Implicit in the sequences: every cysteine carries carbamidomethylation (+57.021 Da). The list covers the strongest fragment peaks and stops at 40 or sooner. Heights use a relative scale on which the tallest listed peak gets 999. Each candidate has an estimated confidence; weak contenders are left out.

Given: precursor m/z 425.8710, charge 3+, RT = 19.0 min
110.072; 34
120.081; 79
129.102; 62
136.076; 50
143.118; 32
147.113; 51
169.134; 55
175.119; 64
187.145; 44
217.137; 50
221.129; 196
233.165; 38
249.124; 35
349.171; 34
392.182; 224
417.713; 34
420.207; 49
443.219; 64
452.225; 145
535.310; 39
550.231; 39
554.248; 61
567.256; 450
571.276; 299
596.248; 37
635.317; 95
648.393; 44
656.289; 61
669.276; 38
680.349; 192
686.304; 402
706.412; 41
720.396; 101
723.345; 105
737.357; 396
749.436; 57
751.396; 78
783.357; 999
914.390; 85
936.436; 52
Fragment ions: y1 175.119 | y3 443.219 | y4 571.276 | y5 686.304 | y6 783.357 | y6(2+) 392.182 | y7 914.390 | b2 249.124 | y4-17 554.248 | y5-17 669.276 | a2 221.129 | H immonium 110.072 | F immonium 120.081
Candidate: TFIMPDQHMR
Match confidence: 99%
Modified residues: none | Chemical formula: C55H86N16O15S2 | Precursor mass error: +0.9 ppm | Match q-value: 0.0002 | Order not fixed by the main ion series: T1-F2, H8-M9

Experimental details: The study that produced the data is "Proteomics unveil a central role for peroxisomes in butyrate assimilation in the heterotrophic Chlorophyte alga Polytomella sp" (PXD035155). The origin of the sample is Polytomella sp. SAG 198.80. Recorded for this sample: strain: SAG 198.80; material: cells; medium: HBP medium with butyrate (1 gC/L); time: exponential growth phase. Digested with trypsin. Spectra from Q Exactive HF.